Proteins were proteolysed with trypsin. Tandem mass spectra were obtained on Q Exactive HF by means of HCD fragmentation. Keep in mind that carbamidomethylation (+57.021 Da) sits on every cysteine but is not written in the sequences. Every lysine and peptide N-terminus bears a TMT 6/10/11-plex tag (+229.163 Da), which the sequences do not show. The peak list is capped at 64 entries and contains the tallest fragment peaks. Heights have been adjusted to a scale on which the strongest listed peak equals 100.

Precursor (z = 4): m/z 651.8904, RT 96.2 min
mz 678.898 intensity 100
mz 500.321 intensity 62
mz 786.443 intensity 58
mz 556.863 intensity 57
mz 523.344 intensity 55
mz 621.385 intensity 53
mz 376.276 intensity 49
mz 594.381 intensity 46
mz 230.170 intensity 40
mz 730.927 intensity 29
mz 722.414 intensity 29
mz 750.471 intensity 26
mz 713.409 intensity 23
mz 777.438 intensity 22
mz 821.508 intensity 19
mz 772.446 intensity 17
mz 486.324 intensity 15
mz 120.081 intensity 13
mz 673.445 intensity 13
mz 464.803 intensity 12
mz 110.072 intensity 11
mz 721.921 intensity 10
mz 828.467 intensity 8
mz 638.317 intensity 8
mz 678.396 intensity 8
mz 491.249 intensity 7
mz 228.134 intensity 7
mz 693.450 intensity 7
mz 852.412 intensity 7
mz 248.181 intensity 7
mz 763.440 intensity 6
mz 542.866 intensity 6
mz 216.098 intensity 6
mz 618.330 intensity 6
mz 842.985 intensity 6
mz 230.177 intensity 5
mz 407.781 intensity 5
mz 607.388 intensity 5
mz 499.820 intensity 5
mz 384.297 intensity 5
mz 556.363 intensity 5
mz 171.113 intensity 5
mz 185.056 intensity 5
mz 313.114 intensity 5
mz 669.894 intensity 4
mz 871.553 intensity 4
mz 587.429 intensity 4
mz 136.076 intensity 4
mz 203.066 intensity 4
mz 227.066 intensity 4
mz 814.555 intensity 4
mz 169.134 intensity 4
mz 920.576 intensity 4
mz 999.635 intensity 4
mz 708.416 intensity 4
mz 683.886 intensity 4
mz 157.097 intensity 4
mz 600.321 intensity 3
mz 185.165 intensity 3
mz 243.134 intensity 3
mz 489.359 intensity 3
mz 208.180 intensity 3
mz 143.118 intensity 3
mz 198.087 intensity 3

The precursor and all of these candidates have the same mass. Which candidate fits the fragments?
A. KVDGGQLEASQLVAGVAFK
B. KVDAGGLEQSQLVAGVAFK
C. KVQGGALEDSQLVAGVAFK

Option C, KVQGGALEDSQLVAGVAFK. Matches (b and y ions) = 12 for A, 12 for B and 19 for C.

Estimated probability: 0.99
Peak annotations:
* 376.276 = y(1)
* 523.344 = y(2)
* 594.381 = y(3)
* 693.450 = y(4)
* 750.471 = y(5)
* 821.508 = y(6)
* 920.576 = y(7)
* 587.429 = b(1)
* 814.555 = b(3)
* 407.781 = b(3)++
* 464.803 = b(5)++
* 999.635 = b(6)
* 500.321 = b(6)++
* 556.863 = b(7)++
* 621.385 = b(8)++
* 678.898 = b(9)++
* 722.414 = b(10)++
* 786.443 = b(11)++
* 842.985 = b(12)++
* 669.894 = b(9)-H2O++
* 713.409 = b(10)-H2O++
* 777.438 = b(11)-H2O++
* 143.118 = internal-VA-CO
* 157.097 = internal-GV
* 171.113 = internal-VA
* 185.056 = internal-DS-H2O
* 198.087 = internal-SQ-H2O
* 203.066 = internal-DS
* 216.098 = internal-SQ
* 228.134 = internal-VQ
* 243.134 = internal-LE
* 120.081 = imm F
* 230.170 = tag ion